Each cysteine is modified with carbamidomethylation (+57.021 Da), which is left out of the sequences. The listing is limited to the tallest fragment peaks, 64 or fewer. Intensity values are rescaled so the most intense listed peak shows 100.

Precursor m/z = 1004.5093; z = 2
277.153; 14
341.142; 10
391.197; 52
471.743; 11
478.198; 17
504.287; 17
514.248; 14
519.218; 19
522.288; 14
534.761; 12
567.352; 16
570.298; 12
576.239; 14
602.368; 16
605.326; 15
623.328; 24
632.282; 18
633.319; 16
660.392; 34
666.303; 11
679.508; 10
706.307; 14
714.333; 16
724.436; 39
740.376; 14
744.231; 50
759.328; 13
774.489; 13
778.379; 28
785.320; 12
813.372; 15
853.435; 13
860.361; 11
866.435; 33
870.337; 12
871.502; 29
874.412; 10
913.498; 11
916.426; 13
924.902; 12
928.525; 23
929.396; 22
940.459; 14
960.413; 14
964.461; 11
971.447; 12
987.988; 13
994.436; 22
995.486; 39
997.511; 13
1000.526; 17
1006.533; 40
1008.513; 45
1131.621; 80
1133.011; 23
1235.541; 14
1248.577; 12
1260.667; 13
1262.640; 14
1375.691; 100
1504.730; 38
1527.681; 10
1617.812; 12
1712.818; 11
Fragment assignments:
- y13, 1375.69
- y11, 1131.62
- b3, 391.20
- y14, 1504.73
- y6, 660.39
- y16++, 866.44
- b5, 633.32
- a5, 605.33
- b2, 277.15
- b11, 1235.54
- y12, 1260.67
- y15, 1617.81
- b7-NH3, 860.36
Interpretation: YLNLEDEGTEALSEALLK [0.90]
PTMs: none; Bond coverage: 8 of 17; Observed mass: 2007.004 Da; Peptide ends: one end was not made by the enzyme; Residues whose order the peaks leave open: Y1-L2, G8-A11, S13-K18

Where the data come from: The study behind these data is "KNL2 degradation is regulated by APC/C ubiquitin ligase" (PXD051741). The origin of the sample is Arabidopsis thaliana. Recorded for this sample: extract: IgG bead affinity purification, in-gel tryptic digest. Protein cleavage by trypsin. Instrument for these spectra: maXis.